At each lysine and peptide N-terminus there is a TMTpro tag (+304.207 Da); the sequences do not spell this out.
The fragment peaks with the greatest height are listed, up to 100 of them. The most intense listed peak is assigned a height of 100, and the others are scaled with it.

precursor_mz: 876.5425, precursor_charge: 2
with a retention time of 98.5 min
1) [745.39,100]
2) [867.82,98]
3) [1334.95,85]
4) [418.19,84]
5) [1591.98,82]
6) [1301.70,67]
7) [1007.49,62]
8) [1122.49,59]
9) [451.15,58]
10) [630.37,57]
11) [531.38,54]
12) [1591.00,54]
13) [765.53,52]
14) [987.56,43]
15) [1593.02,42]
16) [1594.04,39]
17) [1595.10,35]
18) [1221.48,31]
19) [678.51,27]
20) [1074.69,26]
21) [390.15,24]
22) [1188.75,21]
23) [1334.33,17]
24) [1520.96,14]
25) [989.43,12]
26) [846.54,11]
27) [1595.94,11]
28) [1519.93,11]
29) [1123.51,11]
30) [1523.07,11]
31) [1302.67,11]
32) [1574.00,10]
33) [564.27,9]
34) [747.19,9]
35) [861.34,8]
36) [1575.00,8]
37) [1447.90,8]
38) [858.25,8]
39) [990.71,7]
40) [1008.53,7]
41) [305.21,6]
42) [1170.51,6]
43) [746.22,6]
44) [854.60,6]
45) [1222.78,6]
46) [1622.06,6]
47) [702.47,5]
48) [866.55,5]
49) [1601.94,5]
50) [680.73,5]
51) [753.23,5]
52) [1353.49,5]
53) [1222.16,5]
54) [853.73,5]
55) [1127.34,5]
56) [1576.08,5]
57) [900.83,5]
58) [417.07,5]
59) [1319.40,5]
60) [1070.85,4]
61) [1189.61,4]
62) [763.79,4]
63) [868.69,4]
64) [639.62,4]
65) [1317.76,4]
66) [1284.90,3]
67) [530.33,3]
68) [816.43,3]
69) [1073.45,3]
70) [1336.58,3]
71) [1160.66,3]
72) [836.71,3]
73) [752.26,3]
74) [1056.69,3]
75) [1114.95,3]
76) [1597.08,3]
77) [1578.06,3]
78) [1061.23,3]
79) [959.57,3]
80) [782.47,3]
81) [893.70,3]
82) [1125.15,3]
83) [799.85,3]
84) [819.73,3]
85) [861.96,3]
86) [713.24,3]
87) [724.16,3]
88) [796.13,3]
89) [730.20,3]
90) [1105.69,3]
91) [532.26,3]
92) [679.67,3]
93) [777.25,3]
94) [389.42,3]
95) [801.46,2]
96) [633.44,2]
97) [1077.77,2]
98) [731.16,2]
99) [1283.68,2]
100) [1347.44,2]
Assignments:
451.15 → y1
564.27 → y2
678.51 → y3
765.53 → y4
1007.49 → y6
1122.49 → y7
1221.48 → y8
1334.95 → y9
418.19 → b1
531.38 → b2
630.37 → b3
745.39 → b4
987.56 → b6
1074.69 → b7
1188.75 → b8
1301.70 → b9
989.43 → y6-H2O
1317.76 → y9-NH3
1056.69 → b7-H2O
1170.51 → b8-H2O
1283.68 → b9-H2O
390.15 → a1
846.54 → a5
959.57 → a6
1160.66 → a8
867.82 → p-H2O++
532.26 → b2 M+1
679.67 → y3 M+1
746.22 → b4 M+1
1008.53 → y6 M+1
1123.51 → y7 M+1
1189.61 → b8 M+1
1302.67 → b9 M+1
First choice: IIVDELSNLK
Est. probability: 99%
Modified residues: only the fixed ones
Theoretical neutral mass: 1751.0690 Da
Mass error: +0.8 ppm
Share of listed intensity explained: 65%
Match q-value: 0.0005
Protein match: Asnsd1 upstream reading frame (Asdurf, A0A494BB10)
Protein positions: 36-45
Measured neutral mass: 1751.070 Da

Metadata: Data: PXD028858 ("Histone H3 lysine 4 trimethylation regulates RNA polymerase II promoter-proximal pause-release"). The sample was prepared from Mus musculus. Experimental condition: strain: E14 embryonic stem cells, DPY30-mAID; material: cells; extract: immunoprecipitate; mixed conditions: vehicle (DMSO) 0 h and auxin 8 h; anti-RNA polymerase II and IgG control pull-downs. The proteins had been digested by trypsin. Spectra were acquired by CID fragmentation; the instrument was Orbitrap Fusion Lumos. Fragment tolerance: 0.5 m/z.